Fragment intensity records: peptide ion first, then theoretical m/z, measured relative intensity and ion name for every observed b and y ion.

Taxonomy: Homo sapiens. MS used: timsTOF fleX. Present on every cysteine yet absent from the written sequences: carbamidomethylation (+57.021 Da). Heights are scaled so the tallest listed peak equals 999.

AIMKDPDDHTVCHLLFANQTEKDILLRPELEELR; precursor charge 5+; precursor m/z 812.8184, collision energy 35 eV
288.203 (328) = y2
316.169 (532) = b3
417.246 (299) = y3
444.264 (66) = b4
559.291 (605) = b5
562.756 (394) = b10++
577.830 (970) = y9++
612.290 (292) = b11++
634.372 (408) = y10++
656.344 (722) = b6
659.372 (328) = y5
690.914 (481) = y11++
692.305 (416) = b12++
748.428 (394) = y12++
760.835 (518) = b13++
771.371 (190) = b7
812.475 (423) = y13++
817.377 (554) = b14++
873.919 (809) = b15++
876.996 (656) = y14++
885.468 (496) = y7
886.398 (372) = b8
927.520 (999) = y15++
982.971 (372) = b17++
991.549 (80) = y16++
1023.456 (211) = b9
1039.993 (284) = b18++
1041.569 (299) = y8
1048.571 (408) = y17++
1084.089 (627) = y18++
1124.504 (80) = b10
1157.624 (277) = y19++
1214.166 (547) = y20++
1219.067 (503) = b21++
1223.573 (139) = b11
1383.603 (73) = b12

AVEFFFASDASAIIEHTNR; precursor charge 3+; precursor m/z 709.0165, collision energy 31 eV
390.210 (740) = y3
447.224 (721) = b4
594.292 (999) = b5
613.810 (601) = y11++
657.326 (111) = y12++
692.844 (583) = y13++
741.361 (176) = b6
766.379 (259) = y14++
769.395 (518) = y6
839.913 (684) = y15++
899.430 (287) = b8
913.447 (305) = y16++
953.516 (194) = y8
977.968 (472) = y17++
1313.644 (675) = y12

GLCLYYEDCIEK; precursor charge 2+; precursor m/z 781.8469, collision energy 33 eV
331.143 (921) = b3
444.228 (649) = b4
607.291 (714) = b5
770.354 (415) = b6
793.340 (804) = y6
899.397 (389) = b7
956.403 (999) = y7
1014.424 (571) = b8
1119.466 (428) = y8

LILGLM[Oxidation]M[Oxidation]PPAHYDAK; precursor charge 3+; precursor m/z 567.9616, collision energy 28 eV
340.259 (735) = b3
449.725 (872) = y8++
496.240 (715) = y4
523.242 (88) = y9++
596.760 (294) = y10++
633.299 (617) = y5
653.302 (999) = y11++
681.813 (705) = y12++
738.355 (793) = y13++
794.897 (725) = y14++
801.389 (637) = y7
898.442 (646) = y8
1045.477 (470) = y9

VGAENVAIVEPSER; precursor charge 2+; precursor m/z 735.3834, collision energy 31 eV
357.177 (278) = b4
471.220 (189) = b5
488.246 (263) = y4
570.288 (365) = b6
617.289 (315) = y5
641.325 (631) = b7
716.357 (418) = y6
754.409 (291) = b8
829.441 (250) = y7
853.478 (216) = b9
900.479 (999) = y8
982.520 (105) = b10
999.547 (204) = y9
1113.590 (139) = y10

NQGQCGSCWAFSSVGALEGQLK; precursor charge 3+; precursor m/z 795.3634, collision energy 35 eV
300.130 (231) = b3
428.189 (170) = b4
445.277 (176) = y4
457.769 (254) = y9++
544.801 (176) = y11++
574.320 (214) = y5
588.219 (115) = b5
618.335 (104) = y12++
687.404 (332) = y6
732.273 (182) = b7
746.893 (245) = y14++
758.441 (199) = y7
815.462 (999) = y8
892.304 (110) = b8
914.531 (300) = y9
978.951 (173) = y18++
1001.563 (110) = y10
1071.491 (136) = y20++
1078.383 (150) = b9
1088.595 (176) = y11
1149.420 (113) = b10
1235.663 (179) = y12
1296.488 (185) = b11
1306.700 (92) = y13

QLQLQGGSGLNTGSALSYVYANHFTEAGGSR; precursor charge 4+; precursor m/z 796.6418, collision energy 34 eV
370.208 (591) = b3
447.231 (549) = y5
483.293 (699) = b4
538.249 (350) = y10++
573.768 (641) = y11++
576.274 (75) = y6
611.351 (475) = b5
655.300 (999) = y12++
668.373 (874) = b6
677.321 (475) = y7
704.834 (591) = y13++
725.394 (383) = b7
786.365 (624) = y14++
812.426 (458) = b8
824.390 (849) = y8
829.882 (549) = y15++
869.448 (641) = b9
886.424 (741) = y16++
921.942 (774) = y17++
961.449 (558) = y9
965.458 (491) = y18++
982.532 (591) = b10
993.969 (450) = y19++
1044.493 (666) = y20++
1075.492 (358) = y10
1096.575 (75) = b11
1101.514 (533) = y21++
1146.529 (75) = y11
1197.622 (308) = b12
1408.660 (325) = y13
1412.713 (283) = b15

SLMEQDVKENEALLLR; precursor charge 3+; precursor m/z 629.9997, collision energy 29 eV
288.203 (266) = y2
332.164 (110) = b3
401.287 (277) = y3
461.206 (393) = b4
514.371 (462) = y4
530.753 (352) = b9++
543.319 (410) = y9++
585.408 (312) = y5
589.265 (323) = b5
592.854 (774) = y10++
650.367 (404) = y11++
652.295 (485) = b11++
687.814 (323) = b12++
704.292 (352) = b6
714.396 (289) = y12++
714.451 (450) = y6
778.918 (456) = y13++
803.360 (318) = b7
828.494 (248) = y7
844.438 (999) = y14++
900.980 (329) = y15++
957.536 (323) = y8
1085.631 (167) = y9

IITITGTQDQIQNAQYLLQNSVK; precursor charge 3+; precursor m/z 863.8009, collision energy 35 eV
227.175 (328) = b2
328.223 (474) = b3
333.213 (197) = y3
441.307 (262) = b4
447.256 (394) = y4
542.355 (627) = b5
546.806 (474) = y9++
575.315 (576) = y5
582.325 (518) = y10++
599.376 (73) = b6
639.346 (700) = y11++
688.399 (999) = y6
700.424 (372) = b7
703.375 (430) = y12++
759.917 (423) = y13++
801.483 (685) = y7
823.947 (452) = y14++
828.483 (226) = b8
881.460 (445) = y15++
943.509 (350) = b9
945.489 (248) = y16++
964.546 (992) = y8
1024.524 (357) = y18++
1071.568 (423) = b10
1075.048 (554) = y19++
1092.605 (262) = y9
1131.590 (343) = y20++
1163.642 (532) = y10
1182.114 (357) = y21++
1184.652 (416) = b11
1277.685 (365) = y11
1405.743 (539) = y12
1518.828 (350) = y13

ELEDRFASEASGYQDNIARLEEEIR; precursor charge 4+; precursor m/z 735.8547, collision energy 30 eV
431.209 (131) = b7++
472.762 (495) = y7++
539.246 (999) = b9++
546.288 (232) = y4
574.765 (263) = b10++
618.281 (210) = b11++
621.844 (412) = y10++
646.791 (434) = b12++
679.357 (377) = y11++
743.386 (83) = y12++
788.415 (136) = y6
824.918 (280) = y13++
853.429 (364) = y14++
861.410 (245) = b7
896.945 (596) = y15++
932.463 (311) = y16++
948.442 (92) = b8
996.985 (250) = y17++
1040.501 (267) = y18++
1077.485 (197) = b9
1148.522 (215) = b10
1149.553 (88) = y20++
1235.554 (83) = b11